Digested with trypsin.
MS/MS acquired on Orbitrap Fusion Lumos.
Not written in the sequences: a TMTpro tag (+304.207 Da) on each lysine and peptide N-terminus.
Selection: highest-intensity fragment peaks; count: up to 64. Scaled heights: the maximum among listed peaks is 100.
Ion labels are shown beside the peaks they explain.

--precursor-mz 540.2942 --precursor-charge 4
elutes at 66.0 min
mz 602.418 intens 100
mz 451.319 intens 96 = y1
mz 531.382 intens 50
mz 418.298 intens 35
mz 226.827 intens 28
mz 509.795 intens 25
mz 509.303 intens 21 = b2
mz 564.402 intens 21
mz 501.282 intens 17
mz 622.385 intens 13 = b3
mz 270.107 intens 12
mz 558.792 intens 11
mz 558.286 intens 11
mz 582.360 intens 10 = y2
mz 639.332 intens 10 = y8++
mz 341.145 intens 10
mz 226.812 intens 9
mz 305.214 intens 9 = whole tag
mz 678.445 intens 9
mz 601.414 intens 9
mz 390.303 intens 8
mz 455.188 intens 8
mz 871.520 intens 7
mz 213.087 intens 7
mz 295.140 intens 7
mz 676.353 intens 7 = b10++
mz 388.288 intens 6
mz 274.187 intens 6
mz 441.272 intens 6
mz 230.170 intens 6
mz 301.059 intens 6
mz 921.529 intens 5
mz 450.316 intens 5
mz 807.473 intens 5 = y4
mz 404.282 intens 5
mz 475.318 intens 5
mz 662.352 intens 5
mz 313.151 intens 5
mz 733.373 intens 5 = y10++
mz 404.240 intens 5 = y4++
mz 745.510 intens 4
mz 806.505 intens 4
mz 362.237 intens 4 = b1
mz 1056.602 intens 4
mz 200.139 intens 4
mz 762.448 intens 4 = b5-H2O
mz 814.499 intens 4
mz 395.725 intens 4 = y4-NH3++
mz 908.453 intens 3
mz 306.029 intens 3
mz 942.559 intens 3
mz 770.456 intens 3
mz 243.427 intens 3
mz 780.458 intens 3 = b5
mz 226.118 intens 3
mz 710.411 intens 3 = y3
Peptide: GFLASTPDVHPQMK, carrying a sodium ion in place of a proton (+21.982 Da) at an undetermined site
Match confidence: 0.90
Protein: Acyl-coenzyme A dehydrogenase (Bd2174, Q6ML47) | Observed mass: 2157.148 Da